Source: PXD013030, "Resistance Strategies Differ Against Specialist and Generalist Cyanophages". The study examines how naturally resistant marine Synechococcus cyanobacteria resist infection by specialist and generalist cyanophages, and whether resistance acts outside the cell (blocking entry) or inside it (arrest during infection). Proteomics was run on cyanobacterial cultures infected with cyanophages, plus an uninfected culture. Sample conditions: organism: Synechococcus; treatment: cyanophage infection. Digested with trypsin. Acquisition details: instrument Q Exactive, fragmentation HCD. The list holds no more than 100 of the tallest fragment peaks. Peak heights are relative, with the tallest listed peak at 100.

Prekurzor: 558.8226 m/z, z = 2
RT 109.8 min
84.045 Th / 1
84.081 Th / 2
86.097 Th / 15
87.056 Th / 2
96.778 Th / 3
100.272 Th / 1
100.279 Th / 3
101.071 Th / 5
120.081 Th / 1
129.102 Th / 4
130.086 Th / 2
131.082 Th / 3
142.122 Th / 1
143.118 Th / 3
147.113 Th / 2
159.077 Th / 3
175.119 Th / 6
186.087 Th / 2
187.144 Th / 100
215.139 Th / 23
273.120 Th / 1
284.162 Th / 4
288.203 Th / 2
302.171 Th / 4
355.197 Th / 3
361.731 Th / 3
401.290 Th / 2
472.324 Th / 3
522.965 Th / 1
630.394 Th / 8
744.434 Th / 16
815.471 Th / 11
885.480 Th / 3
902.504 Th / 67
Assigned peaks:
imm L/I: 86.097
imm N: 87.056
internal-SA-CO: 131.082
internal-SA: 159.077
y1: 175.119
internal-AN: 186.087
a2: 187.144
b2: 215.139
internal-SAN: 273.120
b3-H2O: 284.162
y2: 288.203
b3: 302.171
b4-H2O: 355.197
y3: 401.290
y4: 472.324
y6: 630.394
y7: 744.434
y8: 815.471
y9-NH3: 885.480
y9: 902.504
Leading candidate: TISANASAIIR (confidence 99%)
Formula: C47H85N15O16
Calculated mass: 1115.6299 Da
Intensity explained: 89%
Cleavages seen: 8 of 10
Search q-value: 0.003
Precursor neutral mass: 1115.631 Da
Specificity: one end was not made by the enzyme
Residues whose order the peaks leave open: T1-I2, A6-S7